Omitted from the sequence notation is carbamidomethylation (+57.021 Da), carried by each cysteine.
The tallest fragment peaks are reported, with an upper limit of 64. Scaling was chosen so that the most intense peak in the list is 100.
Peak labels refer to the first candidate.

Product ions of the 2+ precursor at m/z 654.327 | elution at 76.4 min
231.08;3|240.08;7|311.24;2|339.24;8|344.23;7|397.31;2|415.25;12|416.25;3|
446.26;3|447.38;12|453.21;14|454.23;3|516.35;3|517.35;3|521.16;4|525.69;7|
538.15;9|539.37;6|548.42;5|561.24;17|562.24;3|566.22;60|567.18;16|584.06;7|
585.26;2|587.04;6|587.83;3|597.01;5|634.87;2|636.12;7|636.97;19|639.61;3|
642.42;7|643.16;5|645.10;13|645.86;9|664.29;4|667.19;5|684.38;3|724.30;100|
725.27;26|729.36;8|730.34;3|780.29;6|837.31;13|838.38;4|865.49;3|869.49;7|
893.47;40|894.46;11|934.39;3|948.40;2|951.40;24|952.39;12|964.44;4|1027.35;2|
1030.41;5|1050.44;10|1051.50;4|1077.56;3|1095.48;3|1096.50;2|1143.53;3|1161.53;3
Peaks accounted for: 446.26 -> y4, 561.24 -> y5, 724.30 -> y6, 837.31 -> y7, 951.40 -> y8, 1050.44 -> y9, 525.69 -> y9++, 934.39 -> y8-NH3, 240.08 -> b2-H2O, 339.24 -> b3-H2O, 453.21 -> b4-H2O, 566.22 -> b5-H2O, 729.36 -> b6-H2O, 1030.41 -> b9-H2O, 1143.53 -> b10-H2O, 645.10 -> precursor-H2O++, 562.24 -> y5 isotope, 725.27 -> y6 isotope, 838.38 -> y7 isotope, 952.39 -> y8 isotope, 1051.50 -> y9 isotope
Possible sequences:
- EQVNIYDDALK, probability 0.99
Mods: none | Calculated mass: 1306.6405 Da | Observed mass: 1306.639 Da

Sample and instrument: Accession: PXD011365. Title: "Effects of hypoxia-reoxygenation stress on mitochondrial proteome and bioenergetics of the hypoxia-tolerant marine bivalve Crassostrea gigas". Sampled organism(s): Magallana gigas. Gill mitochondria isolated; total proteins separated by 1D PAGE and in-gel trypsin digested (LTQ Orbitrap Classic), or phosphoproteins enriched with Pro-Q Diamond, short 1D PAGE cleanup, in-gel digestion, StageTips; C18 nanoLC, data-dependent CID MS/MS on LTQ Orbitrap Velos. Conditions of this sample: material: gill mitochondria; extract: phosphoprotein-enriched mitochondrial proteins. Cleaved with trypsin. Fragmentation = CID. MS2 resolution: low (0.5 m/z tolerance).